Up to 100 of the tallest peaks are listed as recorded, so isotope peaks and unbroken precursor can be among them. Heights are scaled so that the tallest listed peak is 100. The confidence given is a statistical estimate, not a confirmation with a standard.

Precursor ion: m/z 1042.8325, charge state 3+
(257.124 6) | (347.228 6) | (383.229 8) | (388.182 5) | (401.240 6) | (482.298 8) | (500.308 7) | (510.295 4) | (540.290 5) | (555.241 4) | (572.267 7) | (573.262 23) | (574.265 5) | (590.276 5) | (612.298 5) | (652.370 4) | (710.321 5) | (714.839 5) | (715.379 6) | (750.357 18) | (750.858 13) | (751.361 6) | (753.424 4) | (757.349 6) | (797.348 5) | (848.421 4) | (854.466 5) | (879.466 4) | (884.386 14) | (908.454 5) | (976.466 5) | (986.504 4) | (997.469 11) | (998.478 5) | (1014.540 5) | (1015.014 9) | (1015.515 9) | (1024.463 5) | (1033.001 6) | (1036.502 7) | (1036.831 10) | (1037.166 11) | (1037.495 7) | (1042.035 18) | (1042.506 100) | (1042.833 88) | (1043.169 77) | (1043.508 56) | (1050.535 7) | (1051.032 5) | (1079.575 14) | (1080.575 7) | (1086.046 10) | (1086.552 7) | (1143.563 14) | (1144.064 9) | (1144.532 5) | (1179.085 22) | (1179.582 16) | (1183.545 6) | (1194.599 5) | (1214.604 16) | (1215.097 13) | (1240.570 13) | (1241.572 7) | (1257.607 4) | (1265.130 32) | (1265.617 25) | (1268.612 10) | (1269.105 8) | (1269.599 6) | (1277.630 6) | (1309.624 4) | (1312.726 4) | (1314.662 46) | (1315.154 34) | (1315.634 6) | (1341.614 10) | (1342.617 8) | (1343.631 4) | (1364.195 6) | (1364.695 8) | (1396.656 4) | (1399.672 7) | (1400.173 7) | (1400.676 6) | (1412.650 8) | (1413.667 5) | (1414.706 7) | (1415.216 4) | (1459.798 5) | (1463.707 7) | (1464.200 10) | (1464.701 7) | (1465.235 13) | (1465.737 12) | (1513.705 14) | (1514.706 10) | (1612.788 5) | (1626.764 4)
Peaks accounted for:
| m/z | ion |
|---|---|
| 573.262 | y5 |
| 710.321 | y6 |
| 797.348 | y7 |
| 884.386 | y8 |
| 997.469 | y9 |
| 1183.545 | y10 |
| 1240.570 | y11 |
| 1341.614 | y12 |
| 1412.650 | y13 |
| 1513.705 | y14 |
| 757.349 | y14++ |
| 1626.764 | y15 |
| 976.466 | y29+++ |
| 1277.630 | b27++ |
| 555.241 | y5-H2O |
| 1268.612 | b27-H2O++ |
| 1042.833 | p+++ |
| 257.124 | internal AGAG |
| 574.265 | y5 13C |
| 998.478 | y9 13C |
| 1043.169 | p+++ 13C |
| 1043.508 | p+++ 13C2 |
| 1241.572 | y11 13C |
| 1269.105 | b27-H2O++ 13C |
| 1269.599 | b27-H2O++ 13C2 |
| 1342.617 | y12 13C |
| 1343.631 | y12 13C2 |
| 1514.706 | y14 13C |
Sequence: AAGAGGGTTAK(cm)DELGNAITATGWLSSHPEGDR
Confidence in the match: low, 40%
Next best: n/a

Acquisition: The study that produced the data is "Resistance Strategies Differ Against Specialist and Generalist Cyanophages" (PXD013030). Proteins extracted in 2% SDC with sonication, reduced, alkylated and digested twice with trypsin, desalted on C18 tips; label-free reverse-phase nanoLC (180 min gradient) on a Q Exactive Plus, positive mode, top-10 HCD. Conditions of this sample: organism: Synechococcus; treatment: cyanophage infection. Protein cleavage by trypsin. Fragmentation = HCD.